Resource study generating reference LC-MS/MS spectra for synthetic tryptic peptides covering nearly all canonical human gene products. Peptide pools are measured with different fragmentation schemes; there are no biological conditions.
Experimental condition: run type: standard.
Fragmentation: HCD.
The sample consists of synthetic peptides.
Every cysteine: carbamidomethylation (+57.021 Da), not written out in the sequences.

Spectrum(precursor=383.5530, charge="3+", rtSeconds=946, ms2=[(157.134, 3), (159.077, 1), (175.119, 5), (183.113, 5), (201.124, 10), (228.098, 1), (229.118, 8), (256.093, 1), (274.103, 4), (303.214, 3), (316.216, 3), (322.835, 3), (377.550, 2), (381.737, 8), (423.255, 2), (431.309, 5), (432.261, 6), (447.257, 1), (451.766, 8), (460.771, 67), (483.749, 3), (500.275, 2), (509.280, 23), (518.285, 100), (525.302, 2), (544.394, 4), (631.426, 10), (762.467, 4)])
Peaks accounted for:
int(GT)	159.077
y1	175.119
a2	201.124
b2	229.118
int(DGT-18)	256.093
int(DGT)	274.103
y2	303.214
y5^2	316.216
prec-18^3	377.550
y6^2	381.737
y7-18^2	423.255
y3	431.309
y7^2	432.261
y8-18^2	451.766
y8^2	460.771
y9-18^2	509.280
y9^2	518.285
y4	544.394
y5	631.426
y6	762.467
Possible identities:
1. LDGTMSIKKR	99%
Mods: none | Molecular formula: C48H89N15O15S | Matched intensity: 93% | Bond coverage: 9 of 9 | Measured neutral mass: 1147.637 Da